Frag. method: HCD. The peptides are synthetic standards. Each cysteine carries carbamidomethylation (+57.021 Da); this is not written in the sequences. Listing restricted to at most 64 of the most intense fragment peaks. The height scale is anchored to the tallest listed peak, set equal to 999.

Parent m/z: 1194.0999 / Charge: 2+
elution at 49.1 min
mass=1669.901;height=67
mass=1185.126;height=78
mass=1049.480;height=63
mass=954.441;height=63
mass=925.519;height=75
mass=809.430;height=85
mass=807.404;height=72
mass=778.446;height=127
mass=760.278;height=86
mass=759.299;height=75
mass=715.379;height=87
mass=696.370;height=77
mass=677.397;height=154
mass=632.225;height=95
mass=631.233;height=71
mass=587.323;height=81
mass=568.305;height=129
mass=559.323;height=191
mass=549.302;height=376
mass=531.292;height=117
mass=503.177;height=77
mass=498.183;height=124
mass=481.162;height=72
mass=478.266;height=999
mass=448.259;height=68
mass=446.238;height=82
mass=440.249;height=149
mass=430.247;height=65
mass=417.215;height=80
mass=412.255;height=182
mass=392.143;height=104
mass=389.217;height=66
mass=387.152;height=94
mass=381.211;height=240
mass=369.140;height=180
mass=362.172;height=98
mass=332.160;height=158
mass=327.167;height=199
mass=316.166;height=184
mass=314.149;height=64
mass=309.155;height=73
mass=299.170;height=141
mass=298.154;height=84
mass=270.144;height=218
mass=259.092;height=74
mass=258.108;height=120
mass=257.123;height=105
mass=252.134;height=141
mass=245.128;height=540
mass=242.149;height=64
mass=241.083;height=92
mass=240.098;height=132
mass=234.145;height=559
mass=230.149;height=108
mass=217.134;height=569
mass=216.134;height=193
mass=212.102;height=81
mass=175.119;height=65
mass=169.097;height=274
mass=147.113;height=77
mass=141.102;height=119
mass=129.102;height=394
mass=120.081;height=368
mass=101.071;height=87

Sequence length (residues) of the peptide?
The peptide has 21 residues.

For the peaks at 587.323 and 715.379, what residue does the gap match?
The spacing of 128.056 matches glutamine (Q), whose residue mass is 128.059.

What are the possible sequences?
- FPATGLQQEEFDVFTKAPFSK, near certain, 99%

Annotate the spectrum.
478.266 is y4 | 217.134 is a2 | 234.145 is y2 | 245.128 is b2 | 129.102 is y1-H2O | 549.302 is y5 | 120.081 is F immonium | 169.097 is int. PA | 381.211 is y3 | 270.144 is int. PAT | 327.167 is int. PATG | 216.134 is y2-H2O | 559.323 is a6 | 316.166 is b3 | 369.140 is int. QEE-H2O | 332.160 is int. PFS | 677.397 is y6 | 440.249 is int. PATGL | 252.134 is int. PAT-H2O | 299.170 is int. GLQ | 240.098 is int. QE-H2O | 568.305 is int. PATGLQ | 778.446 is y7 | 258.108 is int. QE | 141.102 is int. PA-CO | 531.292 is y5-H2O | 230.149 is int. TK | 257.123 is int. QQ | 392.143 is int. EFD | 362.172 is int. FDV | 387.152 is int. QEE | 241.083 is int. EE-H2O | 101.071 is Q immonium | 715.379 is b7 | 298.154 is b3-H2O | 587.323 is b6 | 417.215 is b4 | 147.113 is y1 | 925.519 is y8 | 259.092 is int. EE | 448.259 is int. FTKA | 389.217 is a4 | 314.149 is int. PFS-H2O | 242.149 is int. LQ